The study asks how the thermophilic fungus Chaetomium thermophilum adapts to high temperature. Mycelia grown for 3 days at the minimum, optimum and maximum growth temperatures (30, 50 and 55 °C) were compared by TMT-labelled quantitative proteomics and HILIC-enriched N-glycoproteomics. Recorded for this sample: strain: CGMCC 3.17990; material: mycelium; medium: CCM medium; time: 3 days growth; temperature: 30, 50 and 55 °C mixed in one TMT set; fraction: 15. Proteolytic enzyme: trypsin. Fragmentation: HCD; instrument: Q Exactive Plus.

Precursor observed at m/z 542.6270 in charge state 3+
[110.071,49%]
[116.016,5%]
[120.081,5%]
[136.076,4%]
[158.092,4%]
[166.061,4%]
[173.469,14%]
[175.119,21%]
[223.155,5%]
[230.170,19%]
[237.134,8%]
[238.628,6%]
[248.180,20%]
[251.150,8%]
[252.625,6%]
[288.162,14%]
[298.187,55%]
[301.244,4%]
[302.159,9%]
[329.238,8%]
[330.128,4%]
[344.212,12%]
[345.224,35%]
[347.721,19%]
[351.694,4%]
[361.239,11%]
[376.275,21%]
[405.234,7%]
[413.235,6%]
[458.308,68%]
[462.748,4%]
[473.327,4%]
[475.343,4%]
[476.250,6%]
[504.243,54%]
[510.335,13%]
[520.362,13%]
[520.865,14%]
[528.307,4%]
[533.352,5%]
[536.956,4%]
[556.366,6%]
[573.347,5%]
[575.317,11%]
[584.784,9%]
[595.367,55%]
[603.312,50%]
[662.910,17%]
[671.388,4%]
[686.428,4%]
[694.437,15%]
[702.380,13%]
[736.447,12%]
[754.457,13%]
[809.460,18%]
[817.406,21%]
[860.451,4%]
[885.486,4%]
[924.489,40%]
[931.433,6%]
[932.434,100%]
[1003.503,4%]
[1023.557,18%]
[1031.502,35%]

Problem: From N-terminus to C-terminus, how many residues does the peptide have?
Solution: It contains 12 residues.

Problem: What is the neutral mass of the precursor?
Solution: Using (m/z − 1.00728) × 3, the mass is 1624.859 Da.

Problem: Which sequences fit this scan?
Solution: [TMT6plex]-NC[Carbamidomethyl]VVDDVHLGIR, confident

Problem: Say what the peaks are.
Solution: imm H 110.07; y1-NH3 158.09; y1 175.12; internal-HL-CO 223.16; tag ion 230.17; internal-VH 237.13; internal-HL 251.15; y5(2+) 298.19; internal-VDD 330.13; b1 344.21; y3 345.22; y6(2+) 347.72; y7(2+) 405.23; y4 458.31; y8(2+) 462.75; a2 476.25; b2 504.24; a3 575.32; b8(2+) 584.78; y5 595.37; b3 603.31; y6 694.44; b4 702.38; y7 809.46; b5 817.41; y8 924.49; b6 932.43; a7 1003.50; y9 1023.56; b7 1031.50